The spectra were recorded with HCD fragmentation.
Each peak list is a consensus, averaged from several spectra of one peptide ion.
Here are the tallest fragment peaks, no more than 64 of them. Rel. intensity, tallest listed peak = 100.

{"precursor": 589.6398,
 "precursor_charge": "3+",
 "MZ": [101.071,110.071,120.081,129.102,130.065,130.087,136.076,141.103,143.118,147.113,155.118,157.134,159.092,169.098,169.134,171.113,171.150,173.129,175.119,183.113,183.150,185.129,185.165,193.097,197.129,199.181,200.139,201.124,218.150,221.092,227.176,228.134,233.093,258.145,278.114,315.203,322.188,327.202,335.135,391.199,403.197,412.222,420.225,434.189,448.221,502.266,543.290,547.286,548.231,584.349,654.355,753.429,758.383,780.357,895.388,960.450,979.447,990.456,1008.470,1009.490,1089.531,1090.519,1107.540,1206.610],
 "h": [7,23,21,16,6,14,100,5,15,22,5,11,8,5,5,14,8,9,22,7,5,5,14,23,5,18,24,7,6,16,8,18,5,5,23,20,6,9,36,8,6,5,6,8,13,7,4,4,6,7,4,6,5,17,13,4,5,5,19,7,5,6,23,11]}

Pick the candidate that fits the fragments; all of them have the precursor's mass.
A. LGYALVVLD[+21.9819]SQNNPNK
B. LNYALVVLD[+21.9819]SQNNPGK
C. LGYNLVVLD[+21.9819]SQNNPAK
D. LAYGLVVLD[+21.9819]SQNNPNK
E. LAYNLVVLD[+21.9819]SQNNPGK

C, LGYNLVVLD[+21.9819]SQNNPAK. Counting the matched b and y ions gives 2 for A, 4 for B, 11 for C, 2 for D and 3 for E.

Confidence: very high
Fragment ions:
Imm-Q 101.071
y1-H2O 129.102
y1-NH3 130.087
Imm-Y 136.076
a2 143.118
y1 147.113
b2 171.113
y2-H2O 200.139
y2-NH3 201.124
y2 218.150
y3 315.203
internal NLV 327.202
internal GYN 335.135
internal YNL 391.199
y4-NH3 412.222
a4 420.225
b4 448.221
y5 543.290
y7 758.383
y8 895.388
y9-H2O 990.456
y9 1008.470
y9 13C 1009.490
y10-H2O 1089.531
y10-NH3 1090.519
y10 1107.540
y11 1206.610